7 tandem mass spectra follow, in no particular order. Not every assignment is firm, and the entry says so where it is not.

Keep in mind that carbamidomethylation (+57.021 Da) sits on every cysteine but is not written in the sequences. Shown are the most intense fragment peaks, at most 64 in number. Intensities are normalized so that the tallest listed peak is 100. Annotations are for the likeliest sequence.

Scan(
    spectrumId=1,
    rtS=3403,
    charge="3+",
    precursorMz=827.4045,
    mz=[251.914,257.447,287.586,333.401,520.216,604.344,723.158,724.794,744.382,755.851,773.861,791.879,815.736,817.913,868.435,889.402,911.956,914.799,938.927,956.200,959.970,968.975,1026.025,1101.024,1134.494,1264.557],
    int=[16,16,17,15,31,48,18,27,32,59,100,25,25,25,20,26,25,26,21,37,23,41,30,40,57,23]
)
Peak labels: y(5) = 604.34, y(13)^2 = 744.38, y(14)^2 = 817.91, y(15)^2 = 868.44, y(16)^2 = 911.96, y(17)-H2O^2 = 959.97, y(17)^2 = 968.98
Interpretation: DSEVLNSTFGCDPLEIVQTISR
Reliability: 90%
Mods: only the fixed ones; Precursor neutral mass: 2479.192 Da

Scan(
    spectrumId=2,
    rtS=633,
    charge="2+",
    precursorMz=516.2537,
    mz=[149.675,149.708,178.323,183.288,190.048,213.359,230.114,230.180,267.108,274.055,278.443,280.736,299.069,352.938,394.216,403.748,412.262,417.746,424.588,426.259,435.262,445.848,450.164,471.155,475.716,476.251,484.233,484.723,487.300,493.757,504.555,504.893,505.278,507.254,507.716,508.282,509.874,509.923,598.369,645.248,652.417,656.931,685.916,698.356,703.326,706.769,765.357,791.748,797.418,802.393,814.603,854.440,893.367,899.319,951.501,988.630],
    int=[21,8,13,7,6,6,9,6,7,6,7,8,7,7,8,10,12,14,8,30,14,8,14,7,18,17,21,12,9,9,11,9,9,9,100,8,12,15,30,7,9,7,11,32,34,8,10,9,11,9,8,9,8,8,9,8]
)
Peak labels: b(3) = 230.11, y(4)-H2O = 484.23, parent-H2O^2 = 507.25, y(6) = 703.33, y(7) = 802.39
Interpretation: SAAVSNEEPK
Reliability: 60%
Precursor neutral mass: 1030.493 Da

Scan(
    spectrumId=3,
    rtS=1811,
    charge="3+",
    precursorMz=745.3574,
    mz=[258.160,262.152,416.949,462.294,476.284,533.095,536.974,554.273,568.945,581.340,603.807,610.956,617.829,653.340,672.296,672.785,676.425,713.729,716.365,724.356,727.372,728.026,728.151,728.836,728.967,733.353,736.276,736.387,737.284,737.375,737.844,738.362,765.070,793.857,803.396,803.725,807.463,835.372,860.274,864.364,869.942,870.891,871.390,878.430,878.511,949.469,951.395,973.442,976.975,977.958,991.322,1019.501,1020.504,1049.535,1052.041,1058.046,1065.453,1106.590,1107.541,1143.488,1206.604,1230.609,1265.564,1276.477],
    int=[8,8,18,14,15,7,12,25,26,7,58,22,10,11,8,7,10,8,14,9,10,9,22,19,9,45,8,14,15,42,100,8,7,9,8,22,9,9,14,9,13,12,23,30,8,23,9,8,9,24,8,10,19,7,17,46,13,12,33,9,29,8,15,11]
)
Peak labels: y(2) = 262.15, y(4) = 476.28, y(14)-H2O^2 = 716.37
Interpretation: QGYTYATIEQESGASTATISR
Reliability: 60%
Precursor neutral mass: 2233.050 Da

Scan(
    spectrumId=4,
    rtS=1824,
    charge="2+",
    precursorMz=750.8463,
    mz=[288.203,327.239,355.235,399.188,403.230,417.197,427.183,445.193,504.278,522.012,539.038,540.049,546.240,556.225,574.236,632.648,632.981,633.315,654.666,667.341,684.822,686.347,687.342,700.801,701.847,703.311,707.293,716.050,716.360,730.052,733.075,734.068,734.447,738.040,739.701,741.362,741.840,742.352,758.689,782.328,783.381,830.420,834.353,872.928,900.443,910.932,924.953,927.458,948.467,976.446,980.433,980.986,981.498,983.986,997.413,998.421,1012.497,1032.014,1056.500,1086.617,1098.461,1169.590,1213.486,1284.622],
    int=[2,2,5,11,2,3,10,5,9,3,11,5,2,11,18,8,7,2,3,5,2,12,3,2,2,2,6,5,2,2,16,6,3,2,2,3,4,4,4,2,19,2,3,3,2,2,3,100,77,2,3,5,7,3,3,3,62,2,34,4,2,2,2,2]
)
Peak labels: y(2) = 288.20, y(3) = 403.23, a(4) = 417.20, b(4)-H2O = 427.18, b(4) = 445.19, y(4) = 504.28, a(5) = 546.24, b(5)-H2O = 556.23, b(5) = 574.24, y(5) = 667.34, parent-H2O^2 = 741.84, b(7) = 834.35, y(7) = 927.46, b(8) = 997.41, b(8)+i = 998.42, y(8) = 1056.50, b(9) = 1098.46, y(9) = 1169.59, b(10) = 1213.49, y(10) = 1284.62
Interpretation: ESDIEPYYTDIR
Reliability: 99%
Mods: none; Source protein: Coproporphyrin III ferrochelatase (cpfC, P64124); Protein positions: 18-29; Precursor neutral mass: 1499.678 Da

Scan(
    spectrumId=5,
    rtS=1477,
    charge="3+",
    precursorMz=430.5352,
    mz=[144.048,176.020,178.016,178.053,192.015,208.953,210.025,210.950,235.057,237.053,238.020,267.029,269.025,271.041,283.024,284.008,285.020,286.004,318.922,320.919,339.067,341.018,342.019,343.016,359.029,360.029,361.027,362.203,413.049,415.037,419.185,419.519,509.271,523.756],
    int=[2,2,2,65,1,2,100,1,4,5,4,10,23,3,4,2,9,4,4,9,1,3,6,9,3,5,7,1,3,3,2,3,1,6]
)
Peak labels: y(4) = 362.20, y(5) = 509.27, y(9)^2 = 523.76
Interpretation: NEWHDVFGTGK
Reliability: 90%
Mods: none; Source protein: S-ribosylhomocysteine lyase (luxS, P65329); Protein positions: 146-156; Precursor neutral mass: 1288.584 Da

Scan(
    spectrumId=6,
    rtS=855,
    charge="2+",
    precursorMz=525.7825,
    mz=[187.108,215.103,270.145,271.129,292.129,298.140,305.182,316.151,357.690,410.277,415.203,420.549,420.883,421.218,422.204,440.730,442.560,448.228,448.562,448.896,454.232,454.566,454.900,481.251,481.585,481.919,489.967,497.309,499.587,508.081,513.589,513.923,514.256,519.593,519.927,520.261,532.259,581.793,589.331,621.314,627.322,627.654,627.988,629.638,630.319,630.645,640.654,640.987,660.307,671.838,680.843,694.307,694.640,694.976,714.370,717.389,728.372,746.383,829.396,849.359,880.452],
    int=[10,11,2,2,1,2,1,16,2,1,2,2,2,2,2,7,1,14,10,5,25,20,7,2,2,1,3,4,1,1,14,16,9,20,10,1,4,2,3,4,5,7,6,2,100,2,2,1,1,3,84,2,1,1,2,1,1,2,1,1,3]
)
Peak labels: b(2) = 292.13, y(5) = 589.33
Interpretation: QYIGQNSIK
Reliability: 90%
Mods: none; Source protein: Holliday junction branch migration complex subunit RuvB (ruvB, P66757); Protein positions: 28-36; Precursor neutral mass: 1049.550 Da

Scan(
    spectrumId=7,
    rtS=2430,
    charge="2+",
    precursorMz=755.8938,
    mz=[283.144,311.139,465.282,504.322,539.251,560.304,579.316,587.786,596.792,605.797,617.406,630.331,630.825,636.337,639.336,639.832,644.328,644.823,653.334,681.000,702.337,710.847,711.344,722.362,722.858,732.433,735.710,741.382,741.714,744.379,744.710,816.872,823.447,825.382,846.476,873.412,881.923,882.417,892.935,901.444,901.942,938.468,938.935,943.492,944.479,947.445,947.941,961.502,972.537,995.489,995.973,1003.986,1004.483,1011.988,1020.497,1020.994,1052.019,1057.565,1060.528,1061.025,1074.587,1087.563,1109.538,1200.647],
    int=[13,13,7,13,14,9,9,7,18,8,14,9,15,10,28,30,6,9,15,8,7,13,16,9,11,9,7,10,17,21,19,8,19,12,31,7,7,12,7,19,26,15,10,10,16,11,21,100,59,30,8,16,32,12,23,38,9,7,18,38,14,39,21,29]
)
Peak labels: a(2) = 283.14, b(2) = 311.14, b(4) = 539.25, y(6) = 560.30, y(10) = 972.54, y(11) = 1087.56, y(12) = 1200.65
Interpretation: YFIDPTTLGEGGLK
Reliability: 90%
Mods: none; Source protein: DNA-directed RNA polymerase subunit beta' (rpoC, P60284); Protein positions: 594-607; Precursor neutral mass: 1509.773 Da

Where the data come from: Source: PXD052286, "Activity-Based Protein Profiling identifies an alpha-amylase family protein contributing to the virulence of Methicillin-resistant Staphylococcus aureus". The specimen is from Staphylococcus aureus. Activity-based protein profiling was used to find active retaining glycosidases in methicillin-resistant Staphylococcus aureus as possible drug targets. Live USA300 JE2 cells were labelled with a cocktail of three biotinylated glycosidase probes or with DMSO vehicle, in three biological replicates, and the probe-bound proteins were enriched on streptavidin and identified by LC-MS/MS. Candidate enzymes were then tested by CRISPRi silencing for growth, biofilm formation and virulence. Live cells labelled with biotinylated probes (2 µM) or DMSO, lysed in RIPA, streptavidin enrichment, on-bead trypsin digestion, C18 cleanup; nanoLC C18 60 min gradient, Orbitrap Exploris 480 DDA Top20; Proteome Discoverer 2.5. Experimental condition: strain: USA300 JE2; material: cells; medium: tryptic soy agar with 100 mM MgCl2; time: 24 h growth; extract: streptavidin enrichment of probe-labelled proteins. Cleaved with trypsin. Fragmentation used: CID.